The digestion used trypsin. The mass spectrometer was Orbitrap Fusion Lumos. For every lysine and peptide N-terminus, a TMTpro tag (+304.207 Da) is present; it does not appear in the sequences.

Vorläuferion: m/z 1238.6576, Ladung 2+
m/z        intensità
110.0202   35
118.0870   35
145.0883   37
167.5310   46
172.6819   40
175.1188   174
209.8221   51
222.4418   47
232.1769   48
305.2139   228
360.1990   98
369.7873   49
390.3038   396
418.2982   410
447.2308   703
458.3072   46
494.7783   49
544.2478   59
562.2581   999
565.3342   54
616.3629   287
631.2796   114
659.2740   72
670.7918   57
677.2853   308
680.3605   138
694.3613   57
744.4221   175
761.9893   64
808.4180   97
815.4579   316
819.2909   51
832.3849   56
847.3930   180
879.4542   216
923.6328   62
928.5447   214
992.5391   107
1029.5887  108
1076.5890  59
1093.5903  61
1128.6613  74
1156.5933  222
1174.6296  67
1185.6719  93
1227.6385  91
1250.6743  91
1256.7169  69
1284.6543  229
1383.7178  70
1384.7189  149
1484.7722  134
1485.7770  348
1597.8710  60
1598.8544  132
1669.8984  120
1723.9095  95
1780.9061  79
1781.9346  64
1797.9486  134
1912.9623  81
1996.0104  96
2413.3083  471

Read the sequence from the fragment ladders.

From precursor m/z 1238.6576 and charge 2+, the neutral mass comes to 2475.301 Da.

For the y series, read from the C-terminus and start from water plus a proton (19.018):
y1 175.1188: +156.1010 = R
y 360.1990: +185.0802 = perhaps A + N, or G + Q (order unknown)
y 447.2308: +87.0318 = S
y 562.2581: +115.0273 = D
y 677.2853: +115.0272 = a mass that would fit D
y 847.3930: +170.1077 = perhaps A + V, or G + L/I (order unknown)
y 1156.5933: +309.2003 = a gap (residues unknown)
y 1227.6385: +71.0452 = A
y 1284.6543: +57.0158 = G
y 1383.7178: +99.0635 = V
y 1484.7722: +101.0544 = T
Remainder from the last y ion to MH+: 991.54 = a gap (residues unknown)

b series, reading in from the N-terminus, initial value a proton (1.007):
b1 418.2982: +417.2909 = L/I with the terminal +304.21
b2 565.3342: +147.0360 = M(+15.99)
b3 680.3605: +115.0263 = D
b4 808.4180: +128.0575 = Q
b5 879.4542: +71.0362 = A
b6 992.5391: +113.0849 = L/I
b7 1093.5903: +101.0512 = T

That gives LM[Oxidation]DQALTVGA[309.2003 Da][170.1077 Da][115.0272 Da]DS[185.0802 Da]R; these steps do not settle the rest. L stands for leucine or isoleucine, which have the same mass.

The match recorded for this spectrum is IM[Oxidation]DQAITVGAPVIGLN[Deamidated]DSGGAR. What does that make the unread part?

PVI weighs 309.205, for the gap of 309.2003.
GL weighs 170.106, for the gap of 170.1077.
N[Deamidated] weighs 115.027, for the gap of 115.0272.
GGA weighs 185.080, for the gap of 185.0802.
The whole peptide comes to 2475.296 Da, against 2475.301 measured.

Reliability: 99%
Annotation: 562.2581: y6, 447.2308: y5, 418.2982: b1, 390.3038: a1, 815.4579: b5-CH4SO, 677.2853: y7, 616.3629: b3-CH4SO, 1284.6543: y14, 305.2139: intact tag, 1156.5933: y12, 879.4542: b5, 928.5447: b6-CH4SO, 847.3930: y9, 744.4221: b4-CH4SO, 175.1188: y1, 680.3605: b3, 1484.7722: y16, 1029.5887: b7-CH4SO, 992.5391: b6, 360.1990: y4, 808.4180: b4, 1185.6719: b9-CH4SO, 1227.6385: y13, 1128.6613: b8-CH4SO, 659.2740: y7-H2O, 1383.7178: y15, 1256.7169: b10-CH4SO, 1093.5903: b7, 544.2478: y6-H2O, 565.3342: b2